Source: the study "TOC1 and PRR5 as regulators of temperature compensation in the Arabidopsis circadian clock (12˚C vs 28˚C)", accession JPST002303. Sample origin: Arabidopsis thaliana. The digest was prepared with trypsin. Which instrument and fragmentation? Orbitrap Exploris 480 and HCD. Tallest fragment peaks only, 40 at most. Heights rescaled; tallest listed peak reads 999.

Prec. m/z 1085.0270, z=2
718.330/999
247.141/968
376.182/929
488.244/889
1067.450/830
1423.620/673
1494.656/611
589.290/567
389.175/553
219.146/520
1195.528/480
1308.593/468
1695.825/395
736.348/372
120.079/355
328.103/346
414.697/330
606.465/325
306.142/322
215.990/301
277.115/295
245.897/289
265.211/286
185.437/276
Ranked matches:
- VFEVSLADLQGDEDNAYRK: 90%
Elemental formula: C94H145N25O34 | Share of listed intensity explained: 50% | Bonds covered: 7 of 18 | Source protein: Small ribosomal subunit protein eS1z (RPS3AA, Q9CAV0) | Residues: 65-83 | Measured neutral mass: 2168.039 Da
Peak identities: immonium F at 120.079, a2 at 219.146, b2 at 247.141, int(FE) at 277.115, b3 at 376.182, y9 at 1067.450, y10 at 1195.528, y11 at 1308.593, y12 at 1423.620, y13 at 1494.656